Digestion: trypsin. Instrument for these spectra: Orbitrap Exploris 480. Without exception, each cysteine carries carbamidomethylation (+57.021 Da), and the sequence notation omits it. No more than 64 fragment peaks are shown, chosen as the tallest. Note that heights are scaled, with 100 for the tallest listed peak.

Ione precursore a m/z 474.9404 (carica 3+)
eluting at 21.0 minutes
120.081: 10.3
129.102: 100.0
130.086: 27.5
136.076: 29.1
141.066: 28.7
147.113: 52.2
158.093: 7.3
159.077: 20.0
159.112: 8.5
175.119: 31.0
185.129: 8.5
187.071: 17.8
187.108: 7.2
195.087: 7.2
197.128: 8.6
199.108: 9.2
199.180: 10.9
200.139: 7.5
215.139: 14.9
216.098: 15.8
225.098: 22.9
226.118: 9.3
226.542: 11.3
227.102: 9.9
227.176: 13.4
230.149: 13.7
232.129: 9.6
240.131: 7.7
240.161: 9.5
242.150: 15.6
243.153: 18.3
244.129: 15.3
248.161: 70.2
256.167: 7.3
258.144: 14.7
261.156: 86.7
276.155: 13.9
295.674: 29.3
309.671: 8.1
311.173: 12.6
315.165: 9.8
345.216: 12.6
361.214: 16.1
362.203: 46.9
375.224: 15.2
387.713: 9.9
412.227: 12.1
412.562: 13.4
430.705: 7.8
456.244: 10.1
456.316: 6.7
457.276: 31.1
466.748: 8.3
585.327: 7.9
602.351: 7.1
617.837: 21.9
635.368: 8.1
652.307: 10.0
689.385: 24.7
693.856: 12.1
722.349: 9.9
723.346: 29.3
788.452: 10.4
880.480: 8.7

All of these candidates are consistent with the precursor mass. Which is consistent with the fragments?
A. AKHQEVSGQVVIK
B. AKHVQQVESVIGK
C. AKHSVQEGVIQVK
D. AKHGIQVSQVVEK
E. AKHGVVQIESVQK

Answer: D, AKHGIQVSQVVEK. The b and y ion matches total 2 for A, 3 for B, 2 for C, 8 for D and 2 for E.

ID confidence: 99%
Interpreted peaks: 147.113 [y1]; 276.155 [y2]; 375.224 [y3]; 602.351 [y5]; 689.385 [y6]; 788.452 [y7]; 200.139 [b2]; 635.368 [b6]; 129.102 [y1-H2O]; 130.086 [y1-NH3]; 258.144 [y2-H2O]; 585.327 [y5-NH3]; 309.671 [b6-NH3^2]; 466.748 [b9-NH3^2]